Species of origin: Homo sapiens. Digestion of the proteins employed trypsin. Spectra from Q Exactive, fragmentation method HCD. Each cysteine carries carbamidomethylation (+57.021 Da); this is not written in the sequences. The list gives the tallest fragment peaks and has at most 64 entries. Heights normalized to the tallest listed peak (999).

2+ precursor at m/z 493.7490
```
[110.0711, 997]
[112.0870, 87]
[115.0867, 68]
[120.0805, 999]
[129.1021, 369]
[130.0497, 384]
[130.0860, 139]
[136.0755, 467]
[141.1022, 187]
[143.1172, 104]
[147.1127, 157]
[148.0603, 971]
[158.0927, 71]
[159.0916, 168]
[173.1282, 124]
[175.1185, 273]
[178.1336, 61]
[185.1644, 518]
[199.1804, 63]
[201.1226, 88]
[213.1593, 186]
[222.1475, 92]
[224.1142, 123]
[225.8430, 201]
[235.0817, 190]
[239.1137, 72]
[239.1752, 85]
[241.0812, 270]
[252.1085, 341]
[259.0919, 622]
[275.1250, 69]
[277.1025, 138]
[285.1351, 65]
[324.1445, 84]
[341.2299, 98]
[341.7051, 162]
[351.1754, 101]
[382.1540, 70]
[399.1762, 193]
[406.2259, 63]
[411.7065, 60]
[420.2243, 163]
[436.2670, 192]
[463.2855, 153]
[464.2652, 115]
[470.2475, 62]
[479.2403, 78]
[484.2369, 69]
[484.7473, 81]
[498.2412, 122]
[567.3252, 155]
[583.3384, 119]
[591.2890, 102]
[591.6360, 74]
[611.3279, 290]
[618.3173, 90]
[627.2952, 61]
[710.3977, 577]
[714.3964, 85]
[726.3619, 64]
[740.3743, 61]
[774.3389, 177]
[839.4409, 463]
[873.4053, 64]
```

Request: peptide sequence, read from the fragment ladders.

Precursor at m/z 493.7490 and 2+, hence neutral mass 985.483 Da.

We read the y series from the C-terminus, starting from water plus a proton (19.018):
y1 148.0603: +129.0425 = E
y2 277.1025: +129.0422 = E
y 774.3389: +497.2364 = a gap of unknown composition
y 873.4053: +99.0664 = V
Delta (MH+ - last y): 113.09 = L/I

b ladder, read from the N-terminal end, beginning with a proton (1.007):
b2 213.1593: +212.1520 = a gap that may be L/I + V (this step gives no order)
b4 464.2652: +251.1059 = a gap that may be H + N (this step gives no order)
b5 611.3279: +147.0627 = F
b6 710.3977: +99.0698 = V
b7 839.4409: +129.0432 = E
From the last b ion up to MH+ less water: 129.04 = E

From these steps alone: LV[251.1059]FVEE. Each L may be isoleucine.

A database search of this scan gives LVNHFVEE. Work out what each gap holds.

NH weighs 251.102, for the gap of 251.1059.
Total: 985.487 Da calculated, 985.483 Da from the precursor.

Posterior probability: 0.98
Interpreted peaks: y1 +E (148.06) | y2 +E (277.10) | y6 (774.34) | y7 +V (873.41) | b2 +LV (213.16) | b4 +NH (464.27) | b5 +F (611.33) | b6 +V (710.40) | b7 +E (839.44) | b7++ (420.22) | y1-H2O (130.05) | y2-H2O (259.09) | b7-NH3++ (411.71) | a2 (185.16) | a4 (436.27) | a5 (583.34) | precursor-H2O++ (484.75) | NH-CO internal (224.11) | NH internal (252.11) | HF internal (285.14) | VNH internal (351.18) | NHF internal (399.18) | VNHF internal (498.24) | Imm-H (110.07) | Imm-F (120.08)